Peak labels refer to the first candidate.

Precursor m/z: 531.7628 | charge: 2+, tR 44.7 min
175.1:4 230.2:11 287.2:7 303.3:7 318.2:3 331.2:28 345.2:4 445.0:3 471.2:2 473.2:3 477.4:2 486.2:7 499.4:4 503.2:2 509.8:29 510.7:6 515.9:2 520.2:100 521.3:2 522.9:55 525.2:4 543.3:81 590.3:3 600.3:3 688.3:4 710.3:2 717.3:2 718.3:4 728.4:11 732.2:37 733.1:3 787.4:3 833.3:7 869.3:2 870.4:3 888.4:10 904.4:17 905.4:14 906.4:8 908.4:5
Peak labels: y4 at 520.2; b3 at 543.3; precursor-H2O++ at 522.9; y6 at 732.2; b1 at 331.2; b5 at 728.4; b6 at 888.4; a1 at 303.3; b3-H2O at 525.2; y1 at 175.1; b6-H2O at 870.4; b4 at 600.3; y6 13C at 733.1; y4-NH3 at 503.2; y4 13C at 521.3; b5-H2O at 710.3
Interpretation: (+229.16)-TPDGQC(+57.02)R
Assignment confidence: very high, 99%
Could also be: -
PTMs: a TMT 6/10/11-plex tag on the N-terminus and carbamidomethylation on C6 | Chemical formula: C39[13C]4H72N13[15N]O15S | Monoisotopic mass: 1061.5127 Da | Error: -1.5 ppm | Explained intensity: 70% | Backbone bonds with an ion: 5 of 6 | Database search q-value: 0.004 | Taxon: Rattus norvegicus | Observed mass: 1061.511 Da | Order not fixed by the main ion series: P2-D3

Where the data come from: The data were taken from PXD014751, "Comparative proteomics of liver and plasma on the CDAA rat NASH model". The sample was obtained from Rattus norvegicus. The sample: strain: Han Wistar (RjHan:WI); time: 12 weeks on diet; diet: CDAA and CSAA animals mixed in one TMT plex. For digestion, trypsin was used. Fragmentation: CID; instrument: Orbitrap Fusion Lumos. MS2 resolution: low (0.5 m/z tolerance).